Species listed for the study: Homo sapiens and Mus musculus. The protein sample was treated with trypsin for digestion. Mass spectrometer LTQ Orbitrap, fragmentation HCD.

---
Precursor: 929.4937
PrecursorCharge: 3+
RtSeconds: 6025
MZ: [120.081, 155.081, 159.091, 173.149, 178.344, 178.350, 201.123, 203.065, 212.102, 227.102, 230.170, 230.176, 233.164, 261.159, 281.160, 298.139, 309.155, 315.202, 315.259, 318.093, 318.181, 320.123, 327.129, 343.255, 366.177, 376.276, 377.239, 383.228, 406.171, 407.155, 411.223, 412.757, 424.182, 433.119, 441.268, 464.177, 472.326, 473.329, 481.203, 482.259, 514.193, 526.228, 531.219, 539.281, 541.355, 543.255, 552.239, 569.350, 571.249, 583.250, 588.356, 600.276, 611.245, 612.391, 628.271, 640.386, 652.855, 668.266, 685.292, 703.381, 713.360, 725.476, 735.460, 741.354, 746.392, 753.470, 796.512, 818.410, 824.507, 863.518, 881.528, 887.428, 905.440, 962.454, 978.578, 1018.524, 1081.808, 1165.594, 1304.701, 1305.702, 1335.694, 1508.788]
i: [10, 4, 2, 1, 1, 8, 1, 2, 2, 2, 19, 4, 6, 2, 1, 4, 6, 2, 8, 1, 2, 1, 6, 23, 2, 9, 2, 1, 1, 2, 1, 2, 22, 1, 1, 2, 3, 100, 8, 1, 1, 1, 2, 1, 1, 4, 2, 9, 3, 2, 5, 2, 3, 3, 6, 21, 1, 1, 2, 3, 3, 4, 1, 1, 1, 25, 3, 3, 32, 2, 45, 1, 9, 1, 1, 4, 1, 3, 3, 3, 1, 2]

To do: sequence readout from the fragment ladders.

In neutral form, the 3+ precursor at m/z 929.4937 has a mass of 2785.459 Da.

We read the y series from the C-terminus, starting from water plus a proton (19.018):
y1 376.276: +357.258 = K(+229.16)
y2 473.329: +97.053 = P
y3 588.356: +115.027 = D
y4 703.381: +115.025 = D
y5 818.410: +115.029 = D
y6 905.440: +87.030 = S
y7 1018.524: +113.084 = L/I
y8 1165.594: +147.070 = F
y10 1335.694: +170.100 = possibly A + V, or G + L/I
Delta mass, final y ion to intact peptide (MH+): 1450.77 = a stretch of undetermined residues

b ladder as read from the N-terminus, with a proton (1.007) as the base:
b1 343.255: +342.248 = L/I with the terminal +229.16
b3 569.350: +226.095 = possibly E + P
b4 640.386: +71.036 = A
b5 753.470: +113.084 = L/I
b6 824.507: +71.037 = A
b7 881.528: +57.021 = G
b8 978.578: +97.050 = P
b 1304.701: +326.123 = perhaps Y + Y
b 1508.788: +204.087 = possibly F + G

Across the two ladders, b 1304.701 to the complement of y 1335.694: 147.08 = F
Across the two ladders, b 1508.788 to the complement of y 1335.694: 57.01 = G
Across the two ladders, b 1508.788 to the complement of y 1165.594: 113.09 = L/I

Sequence with mass gaps: [TMT6plex]-L[226.095]ALAGP[326.123]FGLFLSDDDPK[TMT6plex]. Leu and Ile weigh the same, so both are written L.

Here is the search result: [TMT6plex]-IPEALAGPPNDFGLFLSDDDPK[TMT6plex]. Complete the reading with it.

PE weighs 226.095, for the gap of 226.095.
PND weighs 326.123, for the gap of 326.123.
Total: 2785.458 Da calculated, 2785.459 Da from the precursor.

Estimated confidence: confident, 99%
What each peak is: {"y2": 473.329, "b7": 881.528, "b6": 824.507, "b5": 753.470, "b1": 343.255, "int. PPND": 424.182, "b4": 640.386, "whole tag": 230.170, "imm(F)": 120.081, "y6": 905.440, "b3": 569.350, "y1": 376.276, "a1": 315.259, "int. PPNDFG": 628.271, "int. PND": 327.129, "int. PPN": 309.155, "int. LF-28": 233.164, "y3": 588.356, "y7": 1018.524, "a5": 725.476, "int. PEA": 298.139, "int. GP": 155.081, "y4": 703.381, "y5": 818.410, "y8": 1165.594, "int. PPNDF": 571.249, "b11 13C": 1305.702, "a6": 796.512, "b11": 1304.701, "a4": 612.391, "int. PE": 227.102, "int. FGL": 318.181, "int. PN": 212.102, "int. LF": 261.159, "b13": 1508.788, "int. PNDFG": 531.219, "int. SD": 203.065, "b7-18": 863.518, "int. GPPN": 366.177, "b8": 978.578, "int. PEAL": 411.223, "b5-18": 735.460, "int. DFG": 320.123, "a3": 541.355, "int. PEALAG": 539.281, "y6-18": 887.428, "int. SDDD": 433.119, "y10": 1335.694, "int. PEALA": 482.259, "int. SDD": 318.093, "int. LS": 201.123}